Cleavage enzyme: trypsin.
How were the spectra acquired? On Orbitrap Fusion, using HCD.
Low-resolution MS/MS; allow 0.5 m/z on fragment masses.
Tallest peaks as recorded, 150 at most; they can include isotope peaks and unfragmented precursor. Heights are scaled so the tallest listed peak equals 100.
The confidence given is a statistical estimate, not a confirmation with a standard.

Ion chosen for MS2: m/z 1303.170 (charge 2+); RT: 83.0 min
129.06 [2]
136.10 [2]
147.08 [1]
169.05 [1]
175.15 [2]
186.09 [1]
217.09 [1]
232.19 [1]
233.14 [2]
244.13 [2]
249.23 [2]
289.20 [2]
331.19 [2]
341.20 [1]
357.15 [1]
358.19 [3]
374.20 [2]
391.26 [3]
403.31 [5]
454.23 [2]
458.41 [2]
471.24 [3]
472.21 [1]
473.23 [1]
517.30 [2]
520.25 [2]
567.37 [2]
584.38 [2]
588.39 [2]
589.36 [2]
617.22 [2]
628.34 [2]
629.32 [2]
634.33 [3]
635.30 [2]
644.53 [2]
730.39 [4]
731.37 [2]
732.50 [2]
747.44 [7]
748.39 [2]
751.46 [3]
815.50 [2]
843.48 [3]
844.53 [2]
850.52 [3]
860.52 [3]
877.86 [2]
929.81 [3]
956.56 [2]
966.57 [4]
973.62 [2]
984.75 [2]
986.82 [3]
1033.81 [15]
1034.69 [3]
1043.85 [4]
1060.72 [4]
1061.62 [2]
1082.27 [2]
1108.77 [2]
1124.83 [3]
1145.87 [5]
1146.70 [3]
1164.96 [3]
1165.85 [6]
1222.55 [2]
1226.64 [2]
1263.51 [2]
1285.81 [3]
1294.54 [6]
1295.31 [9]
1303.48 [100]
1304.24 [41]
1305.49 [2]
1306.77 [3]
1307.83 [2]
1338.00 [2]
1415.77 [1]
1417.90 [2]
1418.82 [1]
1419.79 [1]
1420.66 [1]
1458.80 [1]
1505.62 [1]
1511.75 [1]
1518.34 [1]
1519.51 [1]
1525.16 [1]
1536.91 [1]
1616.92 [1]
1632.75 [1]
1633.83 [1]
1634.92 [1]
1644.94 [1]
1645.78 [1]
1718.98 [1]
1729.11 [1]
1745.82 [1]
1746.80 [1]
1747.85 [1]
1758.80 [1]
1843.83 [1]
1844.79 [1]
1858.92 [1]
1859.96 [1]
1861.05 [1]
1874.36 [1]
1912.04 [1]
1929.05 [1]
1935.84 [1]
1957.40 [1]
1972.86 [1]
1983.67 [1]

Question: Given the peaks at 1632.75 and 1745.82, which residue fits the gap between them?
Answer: The gap amounts to 113.07; the matching residue is leucine or isoleucine (L/I) at residue mass 113.08.

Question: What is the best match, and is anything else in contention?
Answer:
1. YINENLIINTDELGRDCLINAAK	0.99

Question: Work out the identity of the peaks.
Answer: 747.44 -> b6, 1294.54 -> parent-H2O^2, 403.31 -> y4, 1043.85 -> y19^2, 730.39 -> b6-NH3, 1060.72 -> y10, 391.26 -> b3, 634.33 -> b5, 860.52 -> b7, 843.48 -> b7-NH3, 986.82 -> y18^2, 289.20 -> y3, 748.39 -> b6 iso1, 1061.62 -> y10 iso1, 617.22 -> b5-NH3, 629.32 -> y6, 249.23 -> a2, 732.50 -> y7, 520.25 -> b4, 1417.90 -> y13, 129.06 -> y1-H2O, 844.53 -> b7-NH3 iso1, 956.56 -> b8-NH3, 731.37 -> b6-NH3 iso1, 374.20 -> b3-NH3, 973.62 -> b8, 147.08 -> y1, 1415.77 -> b12-NH3, 1745.82 -> y16, 1418.82 -> y13 iso1, 1632.75 -> y15, 1633.83 -> y15 iso1, 1746.80 -> y16 iso1

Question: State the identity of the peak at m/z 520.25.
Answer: m/z 520.25 = b4; the first 4 residues (YINE), charge 1+.

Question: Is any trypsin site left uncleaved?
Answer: Number missed: 1, directly after R15.

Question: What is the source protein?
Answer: T-complex protein 1 subunit alpha (Tcp1, P11983), residues 131 to 153.